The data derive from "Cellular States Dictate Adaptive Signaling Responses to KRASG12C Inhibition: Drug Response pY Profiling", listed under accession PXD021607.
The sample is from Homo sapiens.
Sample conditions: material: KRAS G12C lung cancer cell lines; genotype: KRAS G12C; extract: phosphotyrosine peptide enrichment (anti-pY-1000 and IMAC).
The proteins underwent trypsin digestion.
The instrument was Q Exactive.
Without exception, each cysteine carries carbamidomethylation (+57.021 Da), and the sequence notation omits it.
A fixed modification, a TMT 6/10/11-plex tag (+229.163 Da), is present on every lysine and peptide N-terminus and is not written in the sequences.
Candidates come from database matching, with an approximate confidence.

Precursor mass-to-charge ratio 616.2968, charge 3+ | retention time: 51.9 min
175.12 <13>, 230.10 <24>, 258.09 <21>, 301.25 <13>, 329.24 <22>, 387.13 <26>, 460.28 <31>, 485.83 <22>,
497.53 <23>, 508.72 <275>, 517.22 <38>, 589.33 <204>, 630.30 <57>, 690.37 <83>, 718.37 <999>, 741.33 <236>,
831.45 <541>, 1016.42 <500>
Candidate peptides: {"VMEEIPCEIY(ph)VR": "99%"}
Modifications: phosphorylation on Y10
Mass error: +4.1 ppm
Matched intensity: 98%
Cleavages seen: 8 of 11
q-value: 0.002
Species: Homo sapiens
Neutral mass: 1845.869 Da
Peak identities: 175.12 [y1] | 230.10 [int PC-CO] | 258.09 [int PC] | 329.24 [b1] | 387.13 [int PCE] | 460.28 [b2] | 508.72 [y7 2+] | 517.22 [y3] | 589.33 [b3] | 630.30 [y4] | 690.37 [a4] | 718.37 [b4] | 741.33 [y5-H2O] | 831.45 [b5] | 1016.42 [y7]